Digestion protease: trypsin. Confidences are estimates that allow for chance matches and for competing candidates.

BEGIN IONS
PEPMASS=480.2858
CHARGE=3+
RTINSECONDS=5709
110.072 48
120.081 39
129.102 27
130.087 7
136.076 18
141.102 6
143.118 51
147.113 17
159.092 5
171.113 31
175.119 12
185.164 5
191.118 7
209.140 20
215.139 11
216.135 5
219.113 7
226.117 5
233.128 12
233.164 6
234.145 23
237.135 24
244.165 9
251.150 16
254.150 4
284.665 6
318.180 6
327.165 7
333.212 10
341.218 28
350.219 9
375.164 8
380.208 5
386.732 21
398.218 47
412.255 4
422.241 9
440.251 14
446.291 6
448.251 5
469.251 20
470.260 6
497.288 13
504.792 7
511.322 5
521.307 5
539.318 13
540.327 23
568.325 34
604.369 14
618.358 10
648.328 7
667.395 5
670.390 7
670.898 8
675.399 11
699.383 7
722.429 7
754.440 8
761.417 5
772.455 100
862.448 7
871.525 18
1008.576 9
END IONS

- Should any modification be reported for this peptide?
  No.

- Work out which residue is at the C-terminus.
  K = lysine.

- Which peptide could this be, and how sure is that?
  VAFLHVPAGTLVSK
Certainty: confident

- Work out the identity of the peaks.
  110.07 is imm H, 120.08 is imm F, 129.10 is y1-H2O, 130.09 is y1-NH3, 143.12 is a2, 147.11 is y1, 171.11 is b2, 191.12 is internal-AF-CO, 209.14 is internal-HV-CO, 215.14 is y4-NH3²⁺, 216.14 is y2-H2O, 219.11 is internal-AF, 226.12 is internal-PAG, 234.15 is y2, 237.14 is internal-HV, 251.15 is internal-LH, 284.67 is b5²⁺, 318.18 is b3, 327.17 is internal-PAGT, 333.21 is y3, 350.22 is internal-LHV, 386.73 is y8²⁺, 398.22 is internal-FLH, 440.25 is internal-PAGTL, 446.29 is y4, 497.29 is internal-FLHV, 504.79 is y10²⁺, 539.32 is internal-PAGTLV, 540.33 is a5, 568.33 is b5, 604.37 is y6, 667.40 is b6, 670.39 is y13²⁺, 675.40 is y7, 754.44 is y8-H2O, 772.46 is y8, 871.53 is y9, 1008.58 is y10

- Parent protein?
  Patatin-like phospholipase domain-containing protein 7 (Pnpla7, A2AJ88), residues 497 to 510.

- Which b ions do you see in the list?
  b2, b3, b5 and b6.

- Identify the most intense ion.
  The peak at m/z 772.455 belongs to y8, i.e. the last 8 residues (PAGTLVSK), charge 1+.